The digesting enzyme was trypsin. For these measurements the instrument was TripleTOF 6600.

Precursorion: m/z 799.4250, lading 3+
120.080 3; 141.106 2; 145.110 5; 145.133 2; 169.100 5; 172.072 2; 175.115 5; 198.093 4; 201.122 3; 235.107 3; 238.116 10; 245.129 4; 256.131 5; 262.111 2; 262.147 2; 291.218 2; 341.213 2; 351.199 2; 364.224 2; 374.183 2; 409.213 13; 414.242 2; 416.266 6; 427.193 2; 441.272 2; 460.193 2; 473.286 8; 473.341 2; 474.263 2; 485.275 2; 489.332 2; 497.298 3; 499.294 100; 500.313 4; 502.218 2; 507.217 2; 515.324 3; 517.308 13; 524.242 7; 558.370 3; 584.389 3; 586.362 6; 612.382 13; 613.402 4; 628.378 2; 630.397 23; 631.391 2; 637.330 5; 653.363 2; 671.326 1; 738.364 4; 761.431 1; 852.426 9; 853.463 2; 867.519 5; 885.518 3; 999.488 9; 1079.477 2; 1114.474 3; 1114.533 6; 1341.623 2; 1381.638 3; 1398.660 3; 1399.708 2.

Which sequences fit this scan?
[+144.1021]-LTGTIPASLGNLDFNTIDFSR, probability 99%

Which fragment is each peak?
[(499.294, "b4-H2O"), (630.397, "b5"), (612.382, "b5-H2O"), (409.213, "y3"), (517.308, "b4"), (238.116, "internal PAS-H2O"), (852.426, "y7"), (999.488, "y8"), (524.242, "y4"), (416.266, "b3"), (1114.533, "y9"), (175.115, "y1"), (637.330, "y5"), (145.110, "whole tag"), (169.100, "internal PA"), (256.131, "internal PAS"), (867.519, "b8-H2O"), (738.364, "y6"), (245.129, "y2-NH3"), (235.107, "internal FS"), (1381.638, "y12-NH3"), (1398.660, "y12"), (120.080, "imm F"), (201.122, "internal SL"), (885.518, "b8"), (631.391, "b5 iso1"), (172.072, "internal GN"), (262.147, "y2"), (507.217, "y4-NH3"), (1341.623, "y11"), (671.326, "y11++")]

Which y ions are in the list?
y1, y2, y3, y4, y5, y6, y7, y8, y9, y11 and y12.